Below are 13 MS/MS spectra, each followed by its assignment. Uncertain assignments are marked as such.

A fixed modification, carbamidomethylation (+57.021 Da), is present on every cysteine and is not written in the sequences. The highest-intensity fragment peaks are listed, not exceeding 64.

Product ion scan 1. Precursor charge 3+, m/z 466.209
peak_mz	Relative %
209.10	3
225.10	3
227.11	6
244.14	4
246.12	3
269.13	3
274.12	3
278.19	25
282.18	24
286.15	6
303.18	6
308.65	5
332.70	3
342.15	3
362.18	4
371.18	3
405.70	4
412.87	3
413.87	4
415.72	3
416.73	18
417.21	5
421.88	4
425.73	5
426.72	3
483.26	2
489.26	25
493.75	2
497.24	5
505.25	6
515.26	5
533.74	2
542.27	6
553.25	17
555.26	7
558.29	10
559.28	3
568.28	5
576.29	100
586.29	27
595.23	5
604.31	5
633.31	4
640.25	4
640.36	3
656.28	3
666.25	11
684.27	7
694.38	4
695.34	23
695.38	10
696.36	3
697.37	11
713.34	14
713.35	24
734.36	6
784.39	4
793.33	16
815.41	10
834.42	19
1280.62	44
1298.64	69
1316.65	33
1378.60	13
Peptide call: SRS[Phospho]TTAHSWQR
Match confidence: more likely than not
Other contenders: SRST[Phospho]TAHSWQR (less likely)
The doubt is over which residue is modified.
Fragment assignments (best match):
- b2-17, 227.11
- b2, 244.14
- y2-17, 286.15
- y2, 303.18
- b7-98^2, 362.18
- b8-98^2, 405.70
- y3, 489.26
- y8^2, 493.75
- b5-98, 515.26
- y4, 576.29
- b6-98, 586.29
- b5-18, 595.23
- a6, 656.28
- b6-18, 666.25
- b6, 684.27
- y5-18, 695.34
- y5, 713.35
- y6, 784.39

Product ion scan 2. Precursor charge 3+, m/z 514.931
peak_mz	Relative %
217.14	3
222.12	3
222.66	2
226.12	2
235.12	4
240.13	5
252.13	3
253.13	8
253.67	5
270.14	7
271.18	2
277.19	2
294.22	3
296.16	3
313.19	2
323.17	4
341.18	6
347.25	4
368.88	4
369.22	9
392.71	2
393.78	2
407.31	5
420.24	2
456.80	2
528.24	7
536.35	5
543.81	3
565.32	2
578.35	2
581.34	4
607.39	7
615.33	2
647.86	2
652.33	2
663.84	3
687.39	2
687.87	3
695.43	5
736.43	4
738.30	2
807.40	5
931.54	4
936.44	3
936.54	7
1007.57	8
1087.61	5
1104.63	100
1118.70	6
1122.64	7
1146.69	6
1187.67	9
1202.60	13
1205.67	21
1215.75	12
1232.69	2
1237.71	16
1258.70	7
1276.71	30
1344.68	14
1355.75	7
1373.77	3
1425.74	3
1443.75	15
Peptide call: APATPAS[Phospho]ATLGRPPR
Match confidence: more likely than not
Other contenders: APATPASAT[Phospho]LGRPPR (less likely)
The doubt is over which residue is modified.
Fragment assignments (best match):
- b3-18, 222.12
- b3, 240.13
- PAT-18 internal, 252.13
- PAT internal, 270.14
- a4, 313.19
- b4-18, 323.17
- b4, 341.18
- y3, 369.22
- y5-17, 565.32
- y12^2, 652.33
- y14-98^2, 687.39
- y6, 695.43
- y9-98, 936.54
- y10-98, 1007.57
- y11-98, 1104.63
- y11, 1202.60
- y12-98, 1205.67
- y13-98, 1276.71
- y14-98, 1373.77

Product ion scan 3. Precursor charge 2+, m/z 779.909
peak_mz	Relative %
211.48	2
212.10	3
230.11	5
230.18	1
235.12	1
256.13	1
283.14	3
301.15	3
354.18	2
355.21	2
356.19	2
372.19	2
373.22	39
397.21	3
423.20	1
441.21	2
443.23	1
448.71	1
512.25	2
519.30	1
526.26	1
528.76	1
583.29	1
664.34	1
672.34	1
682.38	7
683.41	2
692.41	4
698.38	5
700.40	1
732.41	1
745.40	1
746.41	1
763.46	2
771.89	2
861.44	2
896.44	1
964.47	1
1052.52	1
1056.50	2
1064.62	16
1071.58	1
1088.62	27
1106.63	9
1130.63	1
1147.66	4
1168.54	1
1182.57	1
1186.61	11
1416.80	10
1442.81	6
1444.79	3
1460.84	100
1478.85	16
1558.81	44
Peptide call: ANKT[Phospho]PLRPLDPTR
Match confidence: highly likely
Other contenders: -
Formula: C64H112N21O22P
Theoretical neutral mass: 1557.8028 Da
Order not shown by the fragments: A1-T4, P5-R7, P8-L9, P11-R13
Fragment assignments:
- y3-18, 355.21
- y3-17, 356.19
- y3, 373.22
- b4-98, 397.21
- PLRPLD internal, 692.41
- y6, 698.38
- b7-98, 763.46
- b7, 861.44
- y9, 1064.62
- b9, 1071.58
- b10-98, 1088.62
- y10-98, 1147.66
- b10, 1186.61
- precursor, 1558.81

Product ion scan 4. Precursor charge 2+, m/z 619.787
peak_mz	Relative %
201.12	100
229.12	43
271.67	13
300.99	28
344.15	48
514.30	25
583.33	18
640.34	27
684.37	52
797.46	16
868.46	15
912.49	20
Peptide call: DLDITS[Phospho]PELR
Match confidence: highly likely
Other contenders: -
Formula: C49H84N13O22P
Theoretical neutral mass: 1237.5591 Da
Order not shown by the fragments: D1-L2, I4-S6, P7-R10
Fragment assignments:
- a2, 201.12
- b2, 229.12
- b3, 344.15
- y4, 514.30
- y5-98, 583.33
- y6-98, 684.37
- y7-98, 797.46
- y8-98, 912.49

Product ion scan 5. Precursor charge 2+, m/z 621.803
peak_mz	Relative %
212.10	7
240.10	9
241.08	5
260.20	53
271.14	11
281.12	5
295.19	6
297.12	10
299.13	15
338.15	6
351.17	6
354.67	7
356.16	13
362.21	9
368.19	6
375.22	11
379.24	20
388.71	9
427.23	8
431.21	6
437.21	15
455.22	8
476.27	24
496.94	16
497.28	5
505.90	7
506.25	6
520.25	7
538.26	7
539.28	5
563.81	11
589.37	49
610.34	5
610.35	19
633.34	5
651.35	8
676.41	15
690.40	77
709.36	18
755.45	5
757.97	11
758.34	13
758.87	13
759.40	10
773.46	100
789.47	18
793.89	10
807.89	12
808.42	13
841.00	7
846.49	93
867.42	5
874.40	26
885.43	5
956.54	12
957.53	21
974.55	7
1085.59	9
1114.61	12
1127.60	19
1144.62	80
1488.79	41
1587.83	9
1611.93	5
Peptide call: S[Phospho]TQGVTLTDLK
Match confidence: more likely than not
Other contenders: ST[Phospho]QGVTLTDLK (less likely)
The doubt is over which residue is modified.
Fragment assignments (best match):
- y2, 260.20
- b3-98, 299.13
- b4-98, 356.16
- y3, 375.22
- TLTD internal, 431.21
- b5-98, 455.22
- y4, 476.27
- y6, 690.40
- y7, 789.47
- y8, 846.49
- b9-98, 885.43
- y9-18, 956.54
- y9-17, 957.53
- y9, 974.55

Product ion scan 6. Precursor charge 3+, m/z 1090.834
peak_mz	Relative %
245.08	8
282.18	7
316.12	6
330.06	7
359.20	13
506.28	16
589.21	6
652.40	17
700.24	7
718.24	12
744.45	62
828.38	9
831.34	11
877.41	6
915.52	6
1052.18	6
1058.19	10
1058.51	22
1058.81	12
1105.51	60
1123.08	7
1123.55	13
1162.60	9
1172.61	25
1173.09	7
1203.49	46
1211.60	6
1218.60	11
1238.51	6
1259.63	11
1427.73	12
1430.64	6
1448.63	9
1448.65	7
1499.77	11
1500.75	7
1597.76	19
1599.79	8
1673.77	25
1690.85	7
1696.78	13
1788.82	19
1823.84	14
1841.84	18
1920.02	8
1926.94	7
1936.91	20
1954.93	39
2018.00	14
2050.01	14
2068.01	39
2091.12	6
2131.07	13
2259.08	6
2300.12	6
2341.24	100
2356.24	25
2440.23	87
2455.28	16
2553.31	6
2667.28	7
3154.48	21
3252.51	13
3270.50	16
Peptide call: ENDEDDVHQRPLPQPALLPMSS[Phospho]NTFPSR
Match confidence: less likely
Other contenders: ENDEDDVHQRPLPQPALLPMS[Phospho]SNTFPSR (less likely); ENDEDDVHQRPLPQPALLPMSSNT[Phospho]FPSR (less likely)
The doubt is over which residue is modified.
Fragment assignments (best match):
- DE internal, 245.08
- PAL internal, 282.18
- y3, 359.20
- y4, 506.28
- b14-18^2, 828.38
- y8-98, 877.41
- precursor-98^3, 1058.19
- y10-98, 1105.51
- y10, 1203.49
- y11-98, 1218.60
- b10, 1238.51
- b12-18, 1430.64
- b12, 1448.65
- y14-98, 1499.77
- y14, 1597.76
- b14, 1673.77
- b16-18, 1823.84
- b16, 1841.84
- a17, 1926.94
- b17-18, 1936.91
- b17, 1954.93
- b18-18, 2050.01
- b18, 2068.01
- y19-98, 2091.12
- y20-17, 2300.12
- y21-98, 2356.24
- y22-98, 2455.28
- y22, 2553.31
- b24-98, 2667.28
- precursor, 3270.50

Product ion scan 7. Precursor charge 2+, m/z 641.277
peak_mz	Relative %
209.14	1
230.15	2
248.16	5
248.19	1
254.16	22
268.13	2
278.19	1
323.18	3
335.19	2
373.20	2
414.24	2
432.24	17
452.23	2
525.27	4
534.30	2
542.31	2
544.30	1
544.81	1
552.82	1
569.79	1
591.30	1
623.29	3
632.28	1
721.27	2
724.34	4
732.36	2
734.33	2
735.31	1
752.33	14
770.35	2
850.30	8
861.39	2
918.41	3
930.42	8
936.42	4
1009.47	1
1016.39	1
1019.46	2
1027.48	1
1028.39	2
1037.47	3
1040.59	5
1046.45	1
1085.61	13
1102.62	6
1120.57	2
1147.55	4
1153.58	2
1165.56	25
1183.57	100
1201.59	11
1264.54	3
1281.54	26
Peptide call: RPS[Phospho]EGNEPSTK
Match confidence: almost certain
Other contenders: -
Formula: C48H81N16O23P
Theoretical neutral mass: 1280.5398 Da
Order not shown by the fragments: R1-P2, G5-N6, T10-K11
Fragment assignments:
- y2-18, 230.15
- y2, 248.16
- b2, 254.16
- b3-98, 323.18
- y3, 335.19
- y4-18, 414.24
- y4, 432.24
- b4-98, 452.23
- b6-98, 623.29
- precursor-18^2, 632.28
- b6, 721.27
- y7, 732.36
- b7-98, 752.33
- b7, 850.30
- y8, 861.39
- y9-98, 930.42
- b9-98, 936.42
- b9-18, 1016.39
- y10-98, 1027.48
- y9, 1028.39
- b10-98, 1037.47
- precursor, 1281.54

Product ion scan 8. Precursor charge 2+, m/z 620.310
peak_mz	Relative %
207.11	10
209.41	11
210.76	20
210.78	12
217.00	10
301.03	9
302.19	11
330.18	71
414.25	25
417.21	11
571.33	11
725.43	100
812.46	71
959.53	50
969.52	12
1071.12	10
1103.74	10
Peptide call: T[Phospho]VFSPTLPAAR
Match confidence: highly likely
Other contenders: -
Formula: C53H87N14O18P
Theoretical neutral mass: 1238.6060 Da
Order not shown by the fragments: T1-V2, P5-L7, P8-R11
Fragment assignments:
- b3-98, 330.18
- y4, 414.25
- b4-98, 417.21
- precursor-98^2, 571.33
- y7, 725.43
- y8, 812.46
- y9, 959.53

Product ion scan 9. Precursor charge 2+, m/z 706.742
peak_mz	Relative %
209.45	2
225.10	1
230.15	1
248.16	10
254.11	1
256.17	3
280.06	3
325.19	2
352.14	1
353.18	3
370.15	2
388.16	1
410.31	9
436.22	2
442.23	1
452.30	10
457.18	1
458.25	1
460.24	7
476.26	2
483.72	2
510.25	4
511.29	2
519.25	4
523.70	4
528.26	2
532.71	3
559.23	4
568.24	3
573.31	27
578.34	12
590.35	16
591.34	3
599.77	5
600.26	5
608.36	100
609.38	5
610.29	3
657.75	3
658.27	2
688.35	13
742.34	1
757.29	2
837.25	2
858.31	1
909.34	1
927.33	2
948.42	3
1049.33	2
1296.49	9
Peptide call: YSHS[Phospho]GSSS[Phospho]PDTK
Match confidence: about even
Other contenders: YSHS[Phospho]GSS[Phospho]SPDTK (less likely); YSHS[Phospho]GS[Phospho]SSPDTK (less likely); YSHSGSS[Phospho]S[Phospho]PDTK (less likely)
The doubt is over which residue is modified.
Fragment assignments (best match):
- y2-18, 230.15
- y2, 248.16
- b3-18, 370.15
- b3, 388.16
- y4-18, 442.23
- b4-98, 457.18
- y4, 460.24
- y10-98^2, 532.71
- precursor-98^2, 657.75
- y8, 858.31
- y9-98, 927.33

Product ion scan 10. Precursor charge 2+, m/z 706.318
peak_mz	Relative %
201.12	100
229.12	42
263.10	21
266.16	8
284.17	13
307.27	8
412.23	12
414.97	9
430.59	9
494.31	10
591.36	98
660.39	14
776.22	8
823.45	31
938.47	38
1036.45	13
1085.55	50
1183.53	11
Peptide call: DLFDYS[Phospho]PPLHK
Match confidence: almost certain
Other contenders: -
Formula: C63H91N14O21P
Theoretical neutral mass: 1410.6221 Da
Order not shown by the fragments: D1-L2, D4-S6, P8-L9, H10-K11
Fragment assignments:
- a2, 201.12
- b2, 229.12
- FD internal, 263.10
- y2-18, 266.16
- y2, 284.17
- y7-98^2, 412.23
- y4, 494.31
- y5, 591.36
- y6-98, 660.39
- y7-98, 823.45
- y8-98, 938.47
- y8, 1036.45
- y9-98, 1085.55
- y9, 1183.53

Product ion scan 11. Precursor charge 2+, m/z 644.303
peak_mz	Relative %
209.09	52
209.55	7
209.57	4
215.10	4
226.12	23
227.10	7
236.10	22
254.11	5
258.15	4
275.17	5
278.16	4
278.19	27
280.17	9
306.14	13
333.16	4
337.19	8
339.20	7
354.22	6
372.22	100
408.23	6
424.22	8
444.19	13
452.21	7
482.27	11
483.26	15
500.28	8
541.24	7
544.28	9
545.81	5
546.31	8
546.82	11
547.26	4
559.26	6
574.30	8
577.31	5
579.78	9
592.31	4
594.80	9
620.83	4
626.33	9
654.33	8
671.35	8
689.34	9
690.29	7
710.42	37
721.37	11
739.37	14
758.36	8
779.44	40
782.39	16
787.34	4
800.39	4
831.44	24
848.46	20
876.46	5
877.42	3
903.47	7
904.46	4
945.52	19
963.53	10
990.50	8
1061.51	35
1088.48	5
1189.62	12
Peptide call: EPPSS[Phospho]PLQPQK
Match confidence: almost certain
Other contenders: -
Formula: C53H87N14O21P
Theoretical neutral mass: 1286.5908 Da
Order not shown by the fragments: P3-S4, P6-L7, Q10-K11
Fragment assignments:
- b2-18, 209.09
- QP internal, 226.12
- b2, 227.10
- y2-17, 258.15
- y2, 275.17
- b3-18, 306.14
- PLQ internal, 339.20
- y3-18, 354.22
- y3, 372.22
- y9-98^2, 482.27
- y4-17, 483.26
- y4, 500.28
- y10^2, 579.78
- PSS[Phospho]PLQ internal, 690.29
- y6, 710.42
- y7-98, 779.44
- y7, 877.42
- y9-98, 963.53
- y9, 1061.51

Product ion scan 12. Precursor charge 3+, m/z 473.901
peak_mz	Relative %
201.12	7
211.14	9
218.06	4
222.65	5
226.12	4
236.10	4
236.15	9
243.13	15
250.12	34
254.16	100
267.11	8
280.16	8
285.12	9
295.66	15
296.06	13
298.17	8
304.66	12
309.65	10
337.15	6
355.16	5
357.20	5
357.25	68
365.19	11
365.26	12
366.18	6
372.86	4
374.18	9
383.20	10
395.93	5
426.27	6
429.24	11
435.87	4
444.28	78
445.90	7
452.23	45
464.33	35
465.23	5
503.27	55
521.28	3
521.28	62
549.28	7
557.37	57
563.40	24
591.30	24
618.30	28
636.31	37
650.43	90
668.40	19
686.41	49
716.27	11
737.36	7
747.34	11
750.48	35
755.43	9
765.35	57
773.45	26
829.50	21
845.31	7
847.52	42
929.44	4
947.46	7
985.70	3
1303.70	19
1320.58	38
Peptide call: RPES[Phospho]PSEISPIK
Match confidence: almost certain
Other contenders: -
Formula: C58H99N16O23P
Theoretical neutral mass: 1418.6807 Da
Order not shown by the fragments: R1-P2, S4-P5, P10-K12
Fragment assignments:
- IS internal, 201.12
- PI internal, 211.14
- y4^2, 222.65
- b2-18, 236.15
- EI internal, 243.13
- b2, 254.16
- ISP-18 internal, 280.16
- ISP internal, 298.17
- y3, 357.25
- b3-18, 365.19
- b3-17, 366.18
- b3, 383.20
- y4-18, 426.27
- y4, 444.28
- b4-98, 452.23
- b5-98, 549.28
- y5, 557.37
- b6-98, 636.31
- y6-18, 668.40
- y6, 686.41
- b6-18, 716.27
- y7-18, 755.43
- b7-98, 765.35
- y7, 773.45
- b7-18, 845.31

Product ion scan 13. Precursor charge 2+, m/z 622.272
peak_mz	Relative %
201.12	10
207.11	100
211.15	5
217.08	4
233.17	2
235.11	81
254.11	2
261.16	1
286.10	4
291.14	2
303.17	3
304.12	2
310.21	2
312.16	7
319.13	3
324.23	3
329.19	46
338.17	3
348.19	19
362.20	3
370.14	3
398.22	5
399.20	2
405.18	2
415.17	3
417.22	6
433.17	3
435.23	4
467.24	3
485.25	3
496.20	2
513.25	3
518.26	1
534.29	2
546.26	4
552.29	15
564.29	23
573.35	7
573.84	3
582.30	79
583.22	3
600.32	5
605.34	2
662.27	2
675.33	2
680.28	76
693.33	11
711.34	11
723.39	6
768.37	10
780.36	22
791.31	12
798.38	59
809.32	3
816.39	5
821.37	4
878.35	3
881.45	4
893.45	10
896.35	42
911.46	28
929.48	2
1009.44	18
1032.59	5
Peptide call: SFLSEPSS[Phospho]PGR
Match confidence: almost certain
Other contenders: -
Formula: C50H79N14O21P
Theoretical neutral mass: 1242.5282 Da
Order not shown by the fragments: S1-F2, P6-S8, P9-R11
Fragment assignments:
- LS internal, 201.12
- a2, 207.11
- SE internal, 217.08
- FL-28 internal, 233.17
- b2, 235.11
- FL internal, 261.16
- y3, 329.19
- b3, 348.19
- y4-98, 398.22
- b4-18, 417.22
- b4, 435.23
- y5-98, 485.25
- b5-18, 546.26
- y6-98, 582.30
- y6-18, 662.27
- y6, 680.28
- y7-98, 711.34
- y7-18, 791.31
- y8-98, 798.38
- y7, 809.32
- y8-18, 878.35
- y8, 896.35
- y9-98, 911.46
- y9, 1009.44

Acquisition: Sample origin: Homo sapiens. The peptides result from digestion with trypsin. Note that the instrument was Q Exactive HF-X. Fragment m/z values are singly charged equivalents where a charge could be assigned, and as recorded otherwise.